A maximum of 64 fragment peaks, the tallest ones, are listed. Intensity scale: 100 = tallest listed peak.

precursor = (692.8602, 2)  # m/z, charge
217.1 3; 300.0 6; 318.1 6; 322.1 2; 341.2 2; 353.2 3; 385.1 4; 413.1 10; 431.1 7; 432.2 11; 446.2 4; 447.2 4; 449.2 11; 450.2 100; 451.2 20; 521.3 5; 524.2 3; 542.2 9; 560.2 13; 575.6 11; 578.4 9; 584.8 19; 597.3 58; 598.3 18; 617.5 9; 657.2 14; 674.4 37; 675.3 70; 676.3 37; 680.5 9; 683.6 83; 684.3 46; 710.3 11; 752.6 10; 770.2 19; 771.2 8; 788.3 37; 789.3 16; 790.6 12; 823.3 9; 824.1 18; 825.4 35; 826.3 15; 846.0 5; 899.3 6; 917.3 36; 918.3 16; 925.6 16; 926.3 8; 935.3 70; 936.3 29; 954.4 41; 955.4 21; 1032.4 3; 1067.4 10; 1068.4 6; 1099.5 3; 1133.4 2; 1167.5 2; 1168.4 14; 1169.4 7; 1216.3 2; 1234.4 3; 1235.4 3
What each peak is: 353.2 y3, 450.2 y4, 597.3 y5, 710.3 y6, 825.4 y7, 954.4 y8, 1067.4 y9, 1168.4 y10, 584.8 y10²⁺, 217.1 b2, 318.1 b3, 431.1 b4, 560.2 b5, 675.3 b6, 788.3 b7, 935.3 b8, 1032.4 b9, 1133.4 b10, 1234.4 b11, 432.2 y4-H2O, 300.0 b3-H2O, 413.1 b4-H2O, 542.2 b5-H2O, 657.2 b6-H2O, 770.2 b7-H2O, 917.3 b8-H2O, 683.6 parent-H2O²⁺, 451.2 y4 iso1, 598.3 y5 iso1, 676.3 b6 iso1, 771.2 b7-H2O iso1, 789.3 b7 iso1, 826.3 y7 iso1, 918.3 b8-H2O iso1, 936.3 b8 iso1, 955.4 y8 iso1, 1068.4 y9 iso1, 1169.4 y10 iso1, 1235.4 b11 iso1
Proposed peptide: TDTLEDLFPTTK(+4)
Probability correct: 0.99
Other candidates: none in contention
Monoisotopic mass: 1383.7071 Da
Intensity explained: 78%
Backbone bonds with an ion: 10 of 11

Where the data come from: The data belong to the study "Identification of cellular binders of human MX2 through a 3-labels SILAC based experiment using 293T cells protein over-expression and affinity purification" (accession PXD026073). The sample material stems from Homo sapiens. Sample conditions: strain: 293T; material: cell lysate; extract: streptavidin affinity purification. Peptides were produced with trypsin as the protease. Mass spectrometer used: LTQ Orbitrap Velos. Fragments were measured at unit resolution, so match them within 0.5 m/z.